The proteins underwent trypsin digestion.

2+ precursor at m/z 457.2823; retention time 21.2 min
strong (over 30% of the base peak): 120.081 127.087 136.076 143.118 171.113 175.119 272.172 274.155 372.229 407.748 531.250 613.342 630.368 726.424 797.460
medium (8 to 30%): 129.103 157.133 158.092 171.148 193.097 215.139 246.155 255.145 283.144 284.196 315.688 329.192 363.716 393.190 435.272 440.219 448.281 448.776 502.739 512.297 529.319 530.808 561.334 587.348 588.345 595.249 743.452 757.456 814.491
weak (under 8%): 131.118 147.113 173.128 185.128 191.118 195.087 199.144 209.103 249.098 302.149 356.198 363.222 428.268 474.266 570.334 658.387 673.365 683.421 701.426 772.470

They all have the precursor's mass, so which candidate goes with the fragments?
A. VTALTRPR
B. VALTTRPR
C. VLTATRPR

B - VALTTRPR.

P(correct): 0.99
Peak annotations:
175.12,y1
272.17,y2
428.27,y3
529.32,y4
630.37,y5
315.69,y5++
743.45,y6
372.23,y6++
814.49,y7
407.75,y7++
171.11,b2
284.20,b3
158.09,y1-NH3
255.15,y2-NH3
512.30,y4-NH3
613.34,y5-NH3
726.42,y6-NH3
363.22,y6-H2O++
363.72,y6-NH3++
797.46,y7-NH3
143.12,a2
448.28,prec-H2O++
157.13,internal AL-CO
185.13,internal AL
215.14,internal LT